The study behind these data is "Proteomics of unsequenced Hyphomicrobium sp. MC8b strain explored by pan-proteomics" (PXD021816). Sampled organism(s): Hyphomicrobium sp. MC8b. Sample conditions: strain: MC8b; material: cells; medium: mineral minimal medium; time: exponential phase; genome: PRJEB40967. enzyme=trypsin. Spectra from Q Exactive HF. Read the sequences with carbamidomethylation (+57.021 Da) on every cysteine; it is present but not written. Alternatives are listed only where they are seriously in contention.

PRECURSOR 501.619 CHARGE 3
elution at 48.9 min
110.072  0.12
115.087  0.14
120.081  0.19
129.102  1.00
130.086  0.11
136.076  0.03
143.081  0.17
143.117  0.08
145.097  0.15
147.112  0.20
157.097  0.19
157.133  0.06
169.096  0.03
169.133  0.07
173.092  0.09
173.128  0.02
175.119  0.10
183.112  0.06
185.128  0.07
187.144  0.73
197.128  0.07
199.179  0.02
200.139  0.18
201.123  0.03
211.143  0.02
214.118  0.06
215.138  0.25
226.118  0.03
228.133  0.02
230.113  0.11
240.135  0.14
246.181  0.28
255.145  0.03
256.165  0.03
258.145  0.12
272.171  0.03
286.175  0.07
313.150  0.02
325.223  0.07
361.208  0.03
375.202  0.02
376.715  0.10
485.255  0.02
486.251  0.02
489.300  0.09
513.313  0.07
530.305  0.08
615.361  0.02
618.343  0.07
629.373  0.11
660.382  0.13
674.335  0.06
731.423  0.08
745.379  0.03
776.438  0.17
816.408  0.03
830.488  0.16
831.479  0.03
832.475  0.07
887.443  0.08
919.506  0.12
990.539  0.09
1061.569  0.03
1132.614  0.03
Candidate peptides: {"GVTLAAASTLEKDVK": "99%"}
Mods: none; Calculated mass: 1501.8352 Da; Share of listed intensity explained: 42%; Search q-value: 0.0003; Stretches of unproven order: G1-V2
Peaks accounted for:
110.072  0.12 = unassigned
115.087  0.14 = unassigned
120.081  0.19 = unassigned
129.102  1.00 = a2
130.086  0.11 = y1-NH3
136.076  0.03 = unassigned
143.081  0.17 = unassigned
143.117  0.08 = unassigned
145.097  0.15 = unassigned
147.112  0.20 = y1
157.097  0.19 = b2
157.133  0.06 = unassigned
169.096  0.03 = unassigned
169.133  0.07 = unassigned
173.092  0.09 = unassigned
173.128  0.02 = unassigned
175.119  0.10 = unassigned
183.112  0.06 = unassigned
185.128  0.07 = unassigned
187.144  0.73 = unassigned
197.128  0.07 = unassigned
199.179  0.02 = unassigned
200.139  0.18 = unassigned
201.123  0.03 = unassigned
211.143  0.02 = unassigned
214.118  0.06 = internal AAA
215.138  0.25 = unassigned
226.118  0.03 = unassigned
228.133  0.02 = unassigned
230.113  0.11 = internal AAS
240.135  0.14 = b3-H2O
246.181  0.28 = y2
255.145  0.03 = unassigned
256.165  0.03 = internal LAA
258.145  0.12 = b3
272.171  0.03 = unassigned
286.175  0.07 = internal TLA
313.150  0.02 = unassigned
325.223  0.07 = unassigned
361.208  0.03 = y3
375.202  0.02 = unassigned
376.715  0.10 = unassigned
485.255  0.02 = unassigned
486.251  0.02 = internal LEKD
489.300  0.09 = y4
513.313  0.07 = unassigned
530.305  0.08 = unassigned
615.361  0.02 = unassigned
618.343  0.07 = y5
629.373  0.11 = unassigned
660.382  0.13 = unassigned
674.335  0.06 = unassigned
731.423  0.08 = y6
745.379  0.03 = unassigned
776.438  0.17 = unassigned
816.408  0.03 = unassigned
830.488  0.16 = unassigned
831.479  0.03 = unassigned
832.475  0.07 = y7
887.443  0.08 = unassigned
919.506  0.12 = y8
990.539  0.09 = y9
1061.569  0.03 = y10
1132.614  0.03 = y11